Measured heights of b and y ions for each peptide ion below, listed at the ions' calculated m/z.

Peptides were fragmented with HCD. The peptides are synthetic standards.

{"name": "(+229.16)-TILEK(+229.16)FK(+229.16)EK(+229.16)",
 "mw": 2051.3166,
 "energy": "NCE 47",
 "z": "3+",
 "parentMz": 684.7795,
 "mass": [331.218, 376.276, 444.302, 557.386, 686.429, 505.318, 862.576, 1009.645, 1043.687, 1190.755, 683.955],
 "relInt": [1000, 690, 500, 300, 290, 230, 110, 80, 80, 40, 30],
 "annotation": ["b1+", "y1+", "b2+", "b3+", "b4+", "y2+", "y3+", "y4+", "b5+", "b6+", "y5++"]}

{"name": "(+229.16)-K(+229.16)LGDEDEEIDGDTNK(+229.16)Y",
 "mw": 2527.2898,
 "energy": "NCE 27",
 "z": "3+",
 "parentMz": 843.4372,
 "mass": [801.917, 687.861, 558.819, 744.403, 436.784, 887.941, 926.478, 1041.505, 623.340, 754.430, 653.382, 830.428, 1154.589, 539.339, 501.305, 869.457, 1412.674, 294.218, 938.465, 995.486, 1283.632, 350.760, 521.256, 577.798, 587.428, 872.561, 1374.715, 182.081, 379.270, 1116.630, 1245.673, 1656.744, 700.512, 1487.799, 1527.701],
 "relInt": [1000, 910, 620, 540, 480, 420, 420, 350, 270, 270, 130, 130, 110, 90, 80, 80, 70, 50, 50, 40, 40, 30, 30, 30, 30, 30, 30, 20, 20, 20, 20, 20, 10, 10, 10],
 "annotation": ["b10++", "b8++", "b6++", "b9++", "b4++", "b12++", "y6+", "y7+", "b7++", "y4+", "y3+", "b11++", "y8+", "y2+", "b5++", "y5+", "y10+", "b1++", "b13++", "b14++", "y9+", "b2++", "y7++", "y8++", "b1+", "b4+", "b8+", "y1+", "b3++", "b6+", "b7+", "y12+", "b2+", "b9+", "y11+"]}

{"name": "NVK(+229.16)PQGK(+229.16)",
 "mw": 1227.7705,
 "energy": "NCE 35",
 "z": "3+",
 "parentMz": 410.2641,
 "mass": [433.297, 658.409, 561.356, 508.337, 571.377, 329.708, 376.276, 214.119, 217.152, 281.182, 286.192, 334.718],
 "relInt": [1000, 770, 510, 290, 270, 260, 220, 110, 30, 30, 30, 30],
 "annotation": ["y2+", "y4+", "y3+", "y5++", "b3+", "y4++", "y1+", "b2+", "y2++", "y3++", "b3++", "b4++"]}

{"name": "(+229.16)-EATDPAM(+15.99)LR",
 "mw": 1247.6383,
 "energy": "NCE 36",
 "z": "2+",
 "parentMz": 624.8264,
 "mass": [646.325, 603.328, 175.119, 359.213, 814.414, 430.250, 531.298, 288.203, 961.450, 743.377, 890.440],
 "relInt": [1000, 300, 80, 80, 70, 40, 40, 30, 20, 10, 10],
 "annotation": ["b4+", "y5+", "y1+", "b1+", "b6+", "b2+", "b3+", "y2+", "b7+", "b5+", "y8+"]}

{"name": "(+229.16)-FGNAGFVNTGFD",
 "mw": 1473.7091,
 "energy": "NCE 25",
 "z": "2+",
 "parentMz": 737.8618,
 "mass": [922.498, 823.430, 1036.541, 281.113, 1194.610, 439.182, 676.362, 1137.589, 553.225, 619.340, 338.135, 652.294, 548.303, 134.045],
 "relInt": [1000, 740, 520, 440, 410, 270, 180, 160, 140, 140, 80, 70, 60, 50],
 "annotation": ["b7+", "b6+", "b8+", "y2+", "b10+", "y4+", "b5+", "b9+", "y5+", "b4+", "y3+", "y6+", "b3+", "y1+"]}

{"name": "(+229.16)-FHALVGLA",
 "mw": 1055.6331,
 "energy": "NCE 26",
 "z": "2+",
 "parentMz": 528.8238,
 "mass": [427.758, 349.713, 698.419, 399.247, 585.335, 854.509, 484.300, 797.487, 514.298, 203.139, 359.229, 260.160, 377.239],
 "relInt": [1000, 430, 270, 260, 230, 200, 130, 130, 80, 70, 40, 30, 10],
 "annotation": ["b6++", "b4++", "b4+", "b5++", "b3+", "b6+", "b7++", "b5+", "b2+", "y2+", "y4+", "y3+", "b1+"]}

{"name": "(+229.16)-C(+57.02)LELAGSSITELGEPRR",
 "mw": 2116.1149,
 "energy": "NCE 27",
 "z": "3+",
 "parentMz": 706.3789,
 "mass": [214.640, 175.119, 364.214, 428.273, 686.863],
 "relInt": [1000, 286, 286, 143, 143],
 "annotation": ["y3++", "y1+", "y6++", "y3+", "y13++"]}

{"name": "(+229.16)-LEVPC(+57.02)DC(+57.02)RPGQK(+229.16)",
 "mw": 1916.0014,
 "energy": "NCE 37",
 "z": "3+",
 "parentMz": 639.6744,
 "mass": [487.774, 472.297, 658.409, 571.365, 943.476, 673.829, 723.363, 343.254, 376.276, 630.307, 787.884, 561.356, 1346.651, 329.708, 504.334, 974.540, 407.758, 828.449, 545.287, 625.303, 771.374, 1103.506],
 "relInt": [1000, 400, 380, 370, 240, 220, 110, 100, 90, 90, 80, 70, 70, 60, 30, 30, 20, 20, 10, 10, 10, 10],
 "annotation": ["y6++", "b2+", "y4+", "b3+", "b6+", "y9++", "y10++", "b1+", "y1+", "b8++", "y11++", "y3+", "y9+", "y4++", "y2+", "y6+", "y5++", "b5+", "y7++", "y8++", "b11++", "b7+"]}

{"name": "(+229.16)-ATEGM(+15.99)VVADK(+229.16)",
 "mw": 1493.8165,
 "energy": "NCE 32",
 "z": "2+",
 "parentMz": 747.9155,
 "mass": [376.276, 531.298, 562.340, 301.207, 1119.555, 661.408, 491.303, 402.255, 760.477, 933.491, 588.319, 834.423, 735.354, 964.534, 1194.624, 1004.528, 1093.576, 907.512],
 "relInt": [1000, 320, 320, 300, 250, 230, 160, 150, 140, 120, 110, 100, 90, 80, 80, 50, 30, 20],
 "annotation": ["y1+", "b3+", "y3+", "b1+", "b9+", "y4+", "y2+", "b2+", "y5+", "b7+", "b4+", "b6+", "b5+", "y7+", "y9+", "b8+", "y8+", "y6+"]}

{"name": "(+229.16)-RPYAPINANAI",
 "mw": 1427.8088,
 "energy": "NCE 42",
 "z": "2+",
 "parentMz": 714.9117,
 "mass": [521.306, 407.742, 464.284, 556.824, 613.846, 386.271, 717.424, 1041.604, 132.102, 203.139, 927.561, 646.387, 814.477, 649.364, 1112.641, 1226.684, 483.324],
 "relInt": [1000, 590, 270, 230, 200, 190, 150, 100, 80, 80, 70, 50, 30, 20, 20, 20, 10],
 "annotation": ["b7++", "b5++", "b6++", "b8++", "b9++", "b1+", "b4+", "b7+", "y1+", "y2+", "b6+", "b3+", "b5+", "b10++", "b8+", "b9+", "b2+"]}

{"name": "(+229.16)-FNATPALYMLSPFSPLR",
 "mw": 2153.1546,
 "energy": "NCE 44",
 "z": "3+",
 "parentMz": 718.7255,
 "mass": [663.366, 831.456, 803.441, 716.409, 944.540, 916.525, 562.319, 832.447, 175.119, 491.282, 619.356, 385.256, 472.288, 377.239, 1047.566, 1107.604, 662.360],
 "relInt": [1000, 990, 640, 620, 530, 410, 310, 290, 230, 230, 200, 140, 140, 110, 110, 100, 90],
 "annotation": ["b4+", "b6+", "y7+", "y6+", "b7+", "y8+", "b3+", "y15++", "y1+", "b2+", "y5+", "y3+", "y4+", "b1+", "y9+", "b8+", "y11++"]}

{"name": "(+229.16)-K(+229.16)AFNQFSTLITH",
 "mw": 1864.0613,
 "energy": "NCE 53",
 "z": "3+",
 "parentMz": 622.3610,
 "mass": [156.077, 460.292, 329.736, 524.321, 403.270, 257.124, 294.218, 587.428, 919.577, 658.465, 597.855, 805.534],
 "relInt": [1000, 250, 150, 150, 140, 100, 100, 80, 40, 30, 20, 10],
 "annotation": ["y1+", "b4++", "b2++", "b5++", "b3++", "y2+", "b1++", "b1+", "b4+", "b2+", "b6++", "b3+"]}